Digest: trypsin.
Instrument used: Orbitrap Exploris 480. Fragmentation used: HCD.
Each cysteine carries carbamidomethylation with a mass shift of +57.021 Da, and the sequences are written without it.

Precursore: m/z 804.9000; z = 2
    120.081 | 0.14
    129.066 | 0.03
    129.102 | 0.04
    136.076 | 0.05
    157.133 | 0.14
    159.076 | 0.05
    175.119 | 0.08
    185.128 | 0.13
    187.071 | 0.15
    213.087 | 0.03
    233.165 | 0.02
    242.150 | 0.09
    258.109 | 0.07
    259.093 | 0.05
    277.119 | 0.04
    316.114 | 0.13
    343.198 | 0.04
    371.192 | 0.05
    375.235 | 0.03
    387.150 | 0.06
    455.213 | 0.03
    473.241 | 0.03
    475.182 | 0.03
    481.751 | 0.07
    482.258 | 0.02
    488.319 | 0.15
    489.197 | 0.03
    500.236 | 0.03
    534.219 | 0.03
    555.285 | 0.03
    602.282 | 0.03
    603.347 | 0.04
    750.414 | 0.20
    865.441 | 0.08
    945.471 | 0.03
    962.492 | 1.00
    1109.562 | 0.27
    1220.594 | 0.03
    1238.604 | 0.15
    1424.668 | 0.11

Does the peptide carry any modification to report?
No.

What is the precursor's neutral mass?
It comes to 1607.785 Da, via (m/z − 1.00728) × 2.

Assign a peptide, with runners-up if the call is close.
LAGEEFPDFDLSLR
Confidence: secure
Other candidates: -

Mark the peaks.
  962.492 y8
  1109.562 y9
  750.414 y6
  488.319 y4
  1238.604 y10
  187.071 int. GE
  157.133 a2
  120.081 immonium F
  316.114 int. GEE
  185.128 b2
  1424.668 y12
  242.150 b3
  865.441 y7
  175.119 y1
  258.109 int. AGE
  481.751 y8++
  387.150 int. AGEE
  259.093 int. EE
  159.076 int. GE-CO
  371.192 b4
  343.198 a4
  603.347 y5
  277.119 int. EF
  375.235 y3
  1220.594 y10-H2O
  500.236 b5
  475.182 int. PDFD
  213.087 int. PD
  129.066 int. AG
  489.197 int. EFPD
  945.471 y8-NH3
  555.285 y9++
  473.241 y8-NH3++

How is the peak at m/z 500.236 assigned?
The annotation at m/z 500.236 is b5, which stands for the first 5 residues (LAGEE), charge 1+.